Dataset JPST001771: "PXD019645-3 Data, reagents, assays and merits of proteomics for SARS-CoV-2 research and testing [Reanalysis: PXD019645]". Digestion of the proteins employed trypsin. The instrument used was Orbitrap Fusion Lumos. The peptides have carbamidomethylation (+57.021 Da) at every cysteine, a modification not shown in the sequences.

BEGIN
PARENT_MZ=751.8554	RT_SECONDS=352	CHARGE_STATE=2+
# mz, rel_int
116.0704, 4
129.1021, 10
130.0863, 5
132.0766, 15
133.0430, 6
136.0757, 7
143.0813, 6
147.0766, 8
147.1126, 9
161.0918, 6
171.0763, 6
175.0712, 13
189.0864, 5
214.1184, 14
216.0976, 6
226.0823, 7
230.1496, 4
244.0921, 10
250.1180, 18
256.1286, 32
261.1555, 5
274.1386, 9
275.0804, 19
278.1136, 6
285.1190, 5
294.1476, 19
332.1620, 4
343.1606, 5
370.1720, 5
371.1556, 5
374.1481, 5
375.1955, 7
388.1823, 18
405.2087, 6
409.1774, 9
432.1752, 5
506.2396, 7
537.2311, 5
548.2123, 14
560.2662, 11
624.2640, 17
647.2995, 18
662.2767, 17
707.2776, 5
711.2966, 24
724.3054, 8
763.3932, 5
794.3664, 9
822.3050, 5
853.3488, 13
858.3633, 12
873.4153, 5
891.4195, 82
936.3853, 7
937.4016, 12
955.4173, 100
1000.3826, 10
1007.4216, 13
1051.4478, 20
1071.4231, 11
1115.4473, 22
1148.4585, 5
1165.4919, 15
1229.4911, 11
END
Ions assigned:
147.1126 y1 +K
763.3932 y6
278.1136 b2 +NY
129.1021 y1-H2O
130.0863 y1-NH3
250.1180 a2
136.0757 Imm-Y
Top hit: NYTDFVHEHNVK
Match probability: 90%
Mods: none
Molecular formula: C67H95N19O21
Cleavages seen: 3 of 11
Measured neutral mass: 1501.696 Da
Likely also present: SSVNCPFSSQDM(ox)K (2+), giving b2 175.0712, b3 274.1386, y2 294.1476, b4 388.1823, y3 409.1774, y4 537.2311, b5 548.2123, y5 624.2640, y6 711.2966, y7 858.3633, y8 955.4173, y9 1115.4473, y10 1229.4911